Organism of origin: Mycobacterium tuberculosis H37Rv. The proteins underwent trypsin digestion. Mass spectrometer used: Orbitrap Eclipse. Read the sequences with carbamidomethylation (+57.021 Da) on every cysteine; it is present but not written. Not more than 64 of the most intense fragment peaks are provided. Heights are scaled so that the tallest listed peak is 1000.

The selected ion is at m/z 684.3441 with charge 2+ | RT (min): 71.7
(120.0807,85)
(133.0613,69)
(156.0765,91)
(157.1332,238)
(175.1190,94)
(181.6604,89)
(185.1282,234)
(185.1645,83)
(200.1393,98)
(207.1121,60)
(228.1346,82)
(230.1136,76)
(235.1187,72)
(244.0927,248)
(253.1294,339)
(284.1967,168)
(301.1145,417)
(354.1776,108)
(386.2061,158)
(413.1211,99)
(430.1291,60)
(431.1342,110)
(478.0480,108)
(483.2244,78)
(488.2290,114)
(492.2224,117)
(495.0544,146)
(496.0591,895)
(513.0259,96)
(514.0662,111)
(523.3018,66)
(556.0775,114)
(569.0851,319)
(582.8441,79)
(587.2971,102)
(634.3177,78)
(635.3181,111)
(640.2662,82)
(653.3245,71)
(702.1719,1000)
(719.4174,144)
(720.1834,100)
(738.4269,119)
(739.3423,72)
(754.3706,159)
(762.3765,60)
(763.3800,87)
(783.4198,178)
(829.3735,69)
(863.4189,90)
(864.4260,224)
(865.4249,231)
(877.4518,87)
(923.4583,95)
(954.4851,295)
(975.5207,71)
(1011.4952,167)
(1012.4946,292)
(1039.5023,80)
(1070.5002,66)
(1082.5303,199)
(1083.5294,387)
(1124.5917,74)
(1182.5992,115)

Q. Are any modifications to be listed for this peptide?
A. Modifications to report: none.

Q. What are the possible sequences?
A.
- DQGISITAEVTPH, 0.99

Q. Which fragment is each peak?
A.
  156.0765 y1
  235.1187 y2-H2O
  244.0927 b2
  253.1294 y2
  301.1145 b3
  354.1776 y3
  483.2244 b5-H2O
  635.3181 y6-H2O
  653.3245 y6
  754.3706 y7
  954.4851 y9
  1124.5917 y11

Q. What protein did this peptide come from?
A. Dihydroorotase (pyrC, P9WHL3), residues 246 to 258.

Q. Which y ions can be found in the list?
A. y1, y2, y3, y6, y7, y9 and y11.